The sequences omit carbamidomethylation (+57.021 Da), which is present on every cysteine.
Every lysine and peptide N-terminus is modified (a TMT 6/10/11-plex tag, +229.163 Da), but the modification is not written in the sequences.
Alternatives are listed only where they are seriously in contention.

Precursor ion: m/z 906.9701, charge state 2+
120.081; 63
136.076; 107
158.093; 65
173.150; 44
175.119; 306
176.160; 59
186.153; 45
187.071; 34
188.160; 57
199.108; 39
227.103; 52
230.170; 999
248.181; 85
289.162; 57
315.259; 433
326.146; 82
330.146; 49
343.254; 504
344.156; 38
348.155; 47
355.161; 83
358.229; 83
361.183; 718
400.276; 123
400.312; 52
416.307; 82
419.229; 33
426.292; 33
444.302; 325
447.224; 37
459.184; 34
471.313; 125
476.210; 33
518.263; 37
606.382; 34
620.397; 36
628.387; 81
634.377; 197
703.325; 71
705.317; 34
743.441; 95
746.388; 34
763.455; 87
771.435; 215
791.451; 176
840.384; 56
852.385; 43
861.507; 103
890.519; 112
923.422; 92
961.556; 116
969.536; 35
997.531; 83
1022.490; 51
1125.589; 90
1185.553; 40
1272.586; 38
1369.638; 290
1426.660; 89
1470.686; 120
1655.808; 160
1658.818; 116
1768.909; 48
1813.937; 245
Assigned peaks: 230.17 whole tag, 361.18 y3, 343.25 b1, 315.26 a1, 444.30 b2, 175.12 y1, 1369.64 y12, 791.45 b5, 1470.69 y13, 961.56 b7, 890.52 b6, 136.08 Imm-Y, 923.42 y8, 763.46 a5, 416.31 a2, 628.39 b4, 158.09 y1-NH3, 120.08 Imm-F, 1022.49 y9, 330.15 internal PSY-H2O, 348.16 internal PSY, 852.39 y7, 1185.55 y10, 199.11 internal TP, 344.16 y3-NH3, 1272.59 y11, 518.26 internal PSYVA, 447.22 internal PSYV, 459.18 y4-NH3, 705.32 y6, 187.07 internal GE, 419.23 internal VAFT, 476.21 y4, 426.29 b2-H2O
Likeliest peptide: ITPSYVAFTQDGER - 99%
Theoretical neutral mass: 1811.9257 Da
Precursor mass error: -0.0 ppm
Bond coverage: 11 of 13
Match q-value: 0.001
Stretches of unproven order: T9-Q10, G12-E13

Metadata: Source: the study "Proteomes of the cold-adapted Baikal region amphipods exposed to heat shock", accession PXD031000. Experimental condition: organism: Eulimnogammarus cyaneus; material: whole body; mixed conditions: heat shock (24.6 °C, 24 h), control 6 °C before and after exposition, pooled reference. The protein sample was treated with trypsin for digestion. MS instrument: Q Exactive. Multiply charged fragments may be listed at their singly charged m/z, since the data were charge-deconvoluted.